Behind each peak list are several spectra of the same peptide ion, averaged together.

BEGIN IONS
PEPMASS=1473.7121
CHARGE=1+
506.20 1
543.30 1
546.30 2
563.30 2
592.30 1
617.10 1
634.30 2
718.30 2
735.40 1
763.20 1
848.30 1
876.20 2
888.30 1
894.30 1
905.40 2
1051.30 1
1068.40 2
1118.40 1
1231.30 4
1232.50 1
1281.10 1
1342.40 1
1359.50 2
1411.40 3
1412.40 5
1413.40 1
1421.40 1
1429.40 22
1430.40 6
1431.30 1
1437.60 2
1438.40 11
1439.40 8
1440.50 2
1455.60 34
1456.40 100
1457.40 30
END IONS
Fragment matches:
- 634.30: y6
- 905.40: y9
- 1068.40: y10
- 1455.60: parent-H2O
- 1456.40: parent-NH3
Possible sequences:
1) NQYYGITAGPAYR, 0.99
Molecular formula: C67H96N18O20; Explained intensity: 54%; Bonds covered: 3 of 12; Residues whose order the peaks leave open: N1-Y3, G5-T7, A8-R13

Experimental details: Sample from Escherichia coli. Precursors were fragmented using CID. Fragment masses are of low resolution, good to about 0.5 m/z.